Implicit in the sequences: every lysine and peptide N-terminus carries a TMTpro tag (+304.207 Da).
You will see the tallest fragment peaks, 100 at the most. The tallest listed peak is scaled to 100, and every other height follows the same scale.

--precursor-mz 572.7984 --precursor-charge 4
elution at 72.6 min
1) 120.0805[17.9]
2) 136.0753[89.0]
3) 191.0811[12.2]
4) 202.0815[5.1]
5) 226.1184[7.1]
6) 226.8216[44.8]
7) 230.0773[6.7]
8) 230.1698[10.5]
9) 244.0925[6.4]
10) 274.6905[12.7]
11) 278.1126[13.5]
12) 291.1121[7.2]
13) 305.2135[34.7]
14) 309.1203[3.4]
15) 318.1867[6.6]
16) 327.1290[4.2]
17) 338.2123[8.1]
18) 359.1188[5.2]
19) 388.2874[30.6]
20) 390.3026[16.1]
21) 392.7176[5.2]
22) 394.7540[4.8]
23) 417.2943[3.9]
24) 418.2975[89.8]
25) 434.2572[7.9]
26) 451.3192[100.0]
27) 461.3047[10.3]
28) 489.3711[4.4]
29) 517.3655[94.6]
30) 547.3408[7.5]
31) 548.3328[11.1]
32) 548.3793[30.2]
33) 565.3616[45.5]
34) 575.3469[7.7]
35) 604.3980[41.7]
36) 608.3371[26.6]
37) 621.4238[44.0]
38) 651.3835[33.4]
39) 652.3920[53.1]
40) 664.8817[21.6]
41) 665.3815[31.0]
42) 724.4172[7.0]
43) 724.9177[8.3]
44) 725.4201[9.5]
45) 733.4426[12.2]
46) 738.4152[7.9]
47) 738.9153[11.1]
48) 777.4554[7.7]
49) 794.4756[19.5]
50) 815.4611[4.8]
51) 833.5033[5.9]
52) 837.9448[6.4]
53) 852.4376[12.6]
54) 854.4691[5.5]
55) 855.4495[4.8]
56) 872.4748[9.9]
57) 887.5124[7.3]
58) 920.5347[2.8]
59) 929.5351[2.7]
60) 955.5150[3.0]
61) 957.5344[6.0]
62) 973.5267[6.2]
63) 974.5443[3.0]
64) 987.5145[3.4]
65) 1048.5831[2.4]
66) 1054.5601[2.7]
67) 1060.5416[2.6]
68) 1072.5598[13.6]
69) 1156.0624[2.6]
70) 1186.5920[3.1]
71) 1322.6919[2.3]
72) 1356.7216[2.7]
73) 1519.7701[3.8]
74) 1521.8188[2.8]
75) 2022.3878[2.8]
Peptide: LVSW[Trp->Kynurenin]YDNETGYSNK (confidence 90%)
Mods: oxidation to kynurenine on W4 | Elemental formula: C90[13C]14H156N20[15N]4O33 | Order not shown by the fragments: N7-E8
Fragment ions:
* 451.32 = y1
* 565.36 = y2
* 652.39 = y3
* 815.46 = y4
* 872.47 = y5
* 973.53 = y6
* 418.30 = b1
* 517.37 = b2
* 604.40 = b3
* 794.48 = b4
* 957.53 = b5
* 1072.56 = b6
* 548.33 = y2-NH3
* 318.19 = y3-NH3++
* 854.47 = y5-H2O
* 855.45 = y5-NH3
* 955.52 = y6-H2O
* 1054.56 = b6-H2O
* 390.30 = a1
* 489.37 = a2
* 929.54 = a5
* 202.08 = SN internal
* 230.08 = DN internal
* 244.09 = NE internal
* 278.11 = SW[Trp->Kynurenin] internal
* 359.12 = DNE internal
* 136.08 = Y immonium
* 305.21 = cleaved tag

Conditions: The digesting enzyme was trypsin. Spectrometer: Orbitrap Fusion Lumos.